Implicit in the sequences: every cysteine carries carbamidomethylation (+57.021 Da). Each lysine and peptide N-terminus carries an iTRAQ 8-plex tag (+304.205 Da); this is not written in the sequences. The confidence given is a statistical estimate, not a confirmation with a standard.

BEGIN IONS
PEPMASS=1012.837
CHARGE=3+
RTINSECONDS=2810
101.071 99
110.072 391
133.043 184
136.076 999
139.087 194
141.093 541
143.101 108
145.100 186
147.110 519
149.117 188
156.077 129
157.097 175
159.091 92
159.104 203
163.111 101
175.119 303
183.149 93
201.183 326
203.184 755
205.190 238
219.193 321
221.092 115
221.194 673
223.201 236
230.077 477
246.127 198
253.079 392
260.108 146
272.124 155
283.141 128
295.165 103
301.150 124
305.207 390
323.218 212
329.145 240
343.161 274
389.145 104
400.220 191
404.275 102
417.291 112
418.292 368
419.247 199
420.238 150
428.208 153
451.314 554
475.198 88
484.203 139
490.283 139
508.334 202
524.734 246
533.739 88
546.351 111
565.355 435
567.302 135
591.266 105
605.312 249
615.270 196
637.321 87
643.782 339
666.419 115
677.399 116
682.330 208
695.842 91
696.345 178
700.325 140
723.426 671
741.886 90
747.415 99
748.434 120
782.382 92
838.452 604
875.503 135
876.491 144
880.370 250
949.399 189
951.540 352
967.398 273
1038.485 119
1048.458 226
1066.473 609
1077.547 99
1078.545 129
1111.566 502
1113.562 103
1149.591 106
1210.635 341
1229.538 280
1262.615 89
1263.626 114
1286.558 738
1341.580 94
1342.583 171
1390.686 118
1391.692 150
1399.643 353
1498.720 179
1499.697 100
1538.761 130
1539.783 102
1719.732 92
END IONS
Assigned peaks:
immonium C(cam) 133.043
immonium Y 136.076
internal GDG 230.077
internal VGD 272.124
internal VGDG 329.145
internal CID 389.145
b1 419.247
y1 451.314
b2 490.283
y2 508.334
y3 565.355
b3 605.312
y4 666.419
y5 723.426
y6 838.452
b5 880.370
b6-H2O 949.399
y7 951.540
b6 967.398
b7-H2O 1048.458
b7 1066.473
y8 1111.566
y9 1210.635
b8 1229.538
b9 1286.558
b10 1399.643
b11 1498.720
y13 1538.761
Possible peptides:
1) NADCDSVYGIVGDGVVCIDGTGGK - 99%
Mods: only the fixed ones; Elemental formula: C113[13C]14H206N34[15N]2O45S2; Monoisotopic mass: 3035.4790 Da; Bonds covered: 19 of 23; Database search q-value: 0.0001; Source protein: Chymotrypsin BI (Q00871); Location: 193-216; Observed mass: 3035.489 Da; Residues whose order the peaks leave open: C4-D5, G12-V15

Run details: Derived from Penaeus vannamei. Conditions of this sample: material: hepatopancreas; treatment: white spot syndrome virus infection; time: 12 h post infection. The enzyme used for digestion was trypsin. Mass spectrometer: Q Exactive HF.